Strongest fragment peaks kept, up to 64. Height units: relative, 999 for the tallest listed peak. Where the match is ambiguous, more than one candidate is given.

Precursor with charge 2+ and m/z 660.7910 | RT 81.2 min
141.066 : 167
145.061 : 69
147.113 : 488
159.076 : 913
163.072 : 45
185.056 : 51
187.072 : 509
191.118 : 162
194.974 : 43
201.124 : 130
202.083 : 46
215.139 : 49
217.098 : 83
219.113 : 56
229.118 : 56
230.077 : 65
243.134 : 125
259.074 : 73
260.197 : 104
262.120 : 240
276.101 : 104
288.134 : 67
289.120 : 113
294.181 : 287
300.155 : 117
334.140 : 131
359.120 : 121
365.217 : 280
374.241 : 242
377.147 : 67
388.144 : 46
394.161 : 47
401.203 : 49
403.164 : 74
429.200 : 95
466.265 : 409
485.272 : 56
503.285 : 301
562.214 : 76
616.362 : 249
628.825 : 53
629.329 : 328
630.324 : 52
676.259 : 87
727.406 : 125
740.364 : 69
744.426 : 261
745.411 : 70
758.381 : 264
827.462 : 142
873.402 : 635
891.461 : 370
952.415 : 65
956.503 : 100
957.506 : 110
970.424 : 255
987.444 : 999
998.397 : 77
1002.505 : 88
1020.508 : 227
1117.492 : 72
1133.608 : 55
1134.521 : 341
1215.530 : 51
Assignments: 147.113 is y1 +K, 294.181 is y2 +F, 365.217 is y3 +A, 466.265 is y4 +T, 629.329 is y5 +Y, 758.381 is y6 +E, 873.402 is y7 +D, 987.444 is y8 +N, 1134.521 is y9 +F, 187.072 is b2 +DA, 334.140 is b3 +F, 740.364 is y6-H2O, 970.424 is y8-NH3, 1117.492 is y9-NH3, 159.076 is a2, 191.118 is int AF-CO, 202.083 is int ND-CO, 219.113 is int AF, 230.077 is int ND, 262.120 is int FN, 359.120 is int NDE, 377.147 is int FND, 394.161 is int EYT
Best match: DAFNDEYTAFK
Confidence: firm, 99%
Elemental formula: C60H81N13O21; Precursor error: +0.3 ppm; Intensity explained: 60%; Bonds covered: 9 of 10; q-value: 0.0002; Protein: Hsp90 chaperone protein kinase-targeting subunit (RvY_09369-1, A0A1D1VB96); Position in protein: 244-254; Species: Ramazzottius varieornatus
Likely interfering peptide: ADLEM[Oxidation]QIENLK (2+, m/z 660.33): 260.197 is y2, 300.155 is b3, 374.241 is y3, 429.200 is b4, 503.285 is y4, 744.426 is y6, 891.461 is y7, 1020.508 is y8

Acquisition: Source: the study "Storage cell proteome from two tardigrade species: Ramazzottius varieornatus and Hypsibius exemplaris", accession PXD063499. The study covers Ramazzottius varieornatus and Hypsibius exemplaris. Sample details: material: storage cells; treatment: starved 48 h. The peptides come from proteins digested with trypsin. These are HCD spectra acquired on Orbitrap Exploris 480.